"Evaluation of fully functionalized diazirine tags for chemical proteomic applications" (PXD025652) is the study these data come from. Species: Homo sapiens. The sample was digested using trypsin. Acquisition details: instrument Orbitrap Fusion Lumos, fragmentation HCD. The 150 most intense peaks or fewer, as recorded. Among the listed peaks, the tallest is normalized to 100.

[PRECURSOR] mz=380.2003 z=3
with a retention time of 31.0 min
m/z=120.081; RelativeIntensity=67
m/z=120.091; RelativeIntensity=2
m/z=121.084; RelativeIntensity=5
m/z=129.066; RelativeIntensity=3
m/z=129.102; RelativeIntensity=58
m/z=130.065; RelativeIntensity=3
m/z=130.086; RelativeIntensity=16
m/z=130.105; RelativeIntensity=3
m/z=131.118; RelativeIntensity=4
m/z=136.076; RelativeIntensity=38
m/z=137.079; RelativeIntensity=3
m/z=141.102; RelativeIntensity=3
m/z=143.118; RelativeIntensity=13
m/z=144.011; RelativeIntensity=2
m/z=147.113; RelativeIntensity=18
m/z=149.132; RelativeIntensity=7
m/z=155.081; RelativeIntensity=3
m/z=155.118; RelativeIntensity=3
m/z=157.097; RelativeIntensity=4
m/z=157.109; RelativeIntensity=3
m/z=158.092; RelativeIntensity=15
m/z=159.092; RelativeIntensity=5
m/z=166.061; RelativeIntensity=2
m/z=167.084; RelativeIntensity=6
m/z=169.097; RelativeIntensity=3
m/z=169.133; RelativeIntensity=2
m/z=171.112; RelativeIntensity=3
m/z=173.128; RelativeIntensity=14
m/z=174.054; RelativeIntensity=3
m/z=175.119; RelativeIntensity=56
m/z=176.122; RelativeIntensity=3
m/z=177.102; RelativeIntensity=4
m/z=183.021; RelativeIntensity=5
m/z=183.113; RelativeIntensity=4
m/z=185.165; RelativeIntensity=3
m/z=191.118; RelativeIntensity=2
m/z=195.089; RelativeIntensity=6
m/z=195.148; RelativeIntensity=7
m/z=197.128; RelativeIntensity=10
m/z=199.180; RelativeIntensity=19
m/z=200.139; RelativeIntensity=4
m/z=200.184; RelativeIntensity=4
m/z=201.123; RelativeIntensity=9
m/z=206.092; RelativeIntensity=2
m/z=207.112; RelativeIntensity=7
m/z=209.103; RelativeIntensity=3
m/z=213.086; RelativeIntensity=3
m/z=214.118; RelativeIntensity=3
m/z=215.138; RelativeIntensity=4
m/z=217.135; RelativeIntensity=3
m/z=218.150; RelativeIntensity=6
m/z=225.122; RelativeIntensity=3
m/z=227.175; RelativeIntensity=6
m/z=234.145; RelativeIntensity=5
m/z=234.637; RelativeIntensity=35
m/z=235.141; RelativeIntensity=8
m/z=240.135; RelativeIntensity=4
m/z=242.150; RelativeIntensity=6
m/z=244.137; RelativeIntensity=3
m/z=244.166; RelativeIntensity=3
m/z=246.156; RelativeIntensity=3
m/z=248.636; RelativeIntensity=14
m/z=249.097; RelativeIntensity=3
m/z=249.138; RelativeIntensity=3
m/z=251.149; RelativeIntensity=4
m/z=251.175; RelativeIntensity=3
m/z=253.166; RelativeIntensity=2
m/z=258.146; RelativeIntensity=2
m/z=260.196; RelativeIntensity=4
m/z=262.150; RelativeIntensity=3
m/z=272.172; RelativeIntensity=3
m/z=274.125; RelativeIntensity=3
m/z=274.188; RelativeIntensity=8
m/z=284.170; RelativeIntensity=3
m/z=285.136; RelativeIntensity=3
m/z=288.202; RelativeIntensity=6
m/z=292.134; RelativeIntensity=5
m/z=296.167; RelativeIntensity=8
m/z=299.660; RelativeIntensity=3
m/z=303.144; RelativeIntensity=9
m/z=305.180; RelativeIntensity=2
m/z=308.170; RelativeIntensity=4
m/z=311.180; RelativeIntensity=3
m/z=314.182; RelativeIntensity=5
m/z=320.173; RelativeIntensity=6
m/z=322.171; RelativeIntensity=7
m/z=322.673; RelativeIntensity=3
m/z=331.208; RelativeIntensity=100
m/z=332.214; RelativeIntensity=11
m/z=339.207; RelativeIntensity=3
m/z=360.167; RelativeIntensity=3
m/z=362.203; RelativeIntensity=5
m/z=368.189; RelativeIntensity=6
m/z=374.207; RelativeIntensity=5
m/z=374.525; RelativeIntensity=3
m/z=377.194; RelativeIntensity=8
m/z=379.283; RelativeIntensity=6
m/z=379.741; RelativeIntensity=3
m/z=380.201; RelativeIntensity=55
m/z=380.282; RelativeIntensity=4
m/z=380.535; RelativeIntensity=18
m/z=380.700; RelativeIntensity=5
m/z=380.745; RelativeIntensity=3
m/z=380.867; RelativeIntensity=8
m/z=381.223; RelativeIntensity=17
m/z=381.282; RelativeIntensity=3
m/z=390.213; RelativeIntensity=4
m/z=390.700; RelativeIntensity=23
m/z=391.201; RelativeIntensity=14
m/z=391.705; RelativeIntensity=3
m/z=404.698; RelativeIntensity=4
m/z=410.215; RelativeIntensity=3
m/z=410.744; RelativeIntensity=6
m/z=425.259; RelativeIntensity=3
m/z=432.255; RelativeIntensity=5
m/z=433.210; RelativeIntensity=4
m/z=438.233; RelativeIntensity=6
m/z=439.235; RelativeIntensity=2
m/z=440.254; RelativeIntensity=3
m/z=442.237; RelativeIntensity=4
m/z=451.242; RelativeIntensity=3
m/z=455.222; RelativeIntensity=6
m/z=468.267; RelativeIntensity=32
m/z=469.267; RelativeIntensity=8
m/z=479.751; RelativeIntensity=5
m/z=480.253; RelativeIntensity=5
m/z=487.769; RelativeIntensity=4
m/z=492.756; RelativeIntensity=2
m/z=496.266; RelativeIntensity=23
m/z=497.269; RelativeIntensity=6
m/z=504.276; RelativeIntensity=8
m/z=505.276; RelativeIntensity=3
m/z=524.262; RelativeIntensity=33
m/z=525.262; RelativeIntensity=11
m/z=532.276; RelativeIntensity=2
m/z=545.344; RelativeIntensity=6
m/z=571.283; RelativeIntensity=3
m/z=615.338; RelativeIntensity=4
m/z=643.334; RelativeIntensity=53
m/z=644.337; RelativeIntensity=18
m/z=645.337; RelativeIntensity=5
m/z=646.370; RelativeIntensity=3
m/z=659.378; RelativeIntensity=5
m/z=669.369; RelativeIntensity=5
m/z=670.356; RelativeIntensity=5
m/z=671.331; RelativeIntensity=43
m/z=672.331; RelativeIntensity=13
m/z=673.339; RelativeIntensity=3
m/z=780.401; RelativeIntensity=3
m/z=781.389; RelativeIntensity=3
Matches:
1. YRGFFHGVR [0.99]
Theoretical neutral mass: 1137.5832 Da | Error: -3.6 ppm | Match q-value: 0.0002 | From protein: Tricarboxylate transport protein, mitochondrial (SLC25A1, P53007) | Species: Homo sapiens | Observed mass: 1137.579 Da | Stretches of unproven order: Y1-R2
Assigned peaks: 175.119: y1, 274.188: y2, 331.208: y3, 468.267: y4, 234.637: y4(2+), 615.338: y5, 308.170: y5(2+), 410.215: y7(2+), 320.173: b2, 377.194: b3, 524.262: b4, 671.331: b5, 404.698: b6(2+), 433.210: b7(2+), 157.109: y1-H2O, 158.092: y1-NH3, 314.182: y3-NH3, 451.242: y4-NH3, 299.660: y5-NH3(2+), 479.751: y8-NH3(2+), 303.144: b2-NH3, 360.167: b3-NH3, 496.266: a4, 643.334: a5, 374.525: p-NH3(3+), 380.201: p(3+), 129.102: int(GV-CO), 157.097: int(GV), 195.089: int(HG), 285.136: int(FH), 120.081: imm. F, 136.076: imm. Y, 121.084: imm. F iso1, 130.105: int(GV-CO) iso1, 137.079: imm. Y iso1, 176.122: y1 iso1, 235.141: y4(2+) iso1, 332.214: y3 iso1, 380.535: p(3+) iso1, 380.867: p(3+) iso2, 469.267: y4 iso1, 480.253: y8-NH3(2+) iso1, 497.269: a4 iso1, 525.262: b4 iso1, 644.337: a5 iso1, 645.337: a5 iso2, 672.331: b5 iso1, 673.339: b5 iso2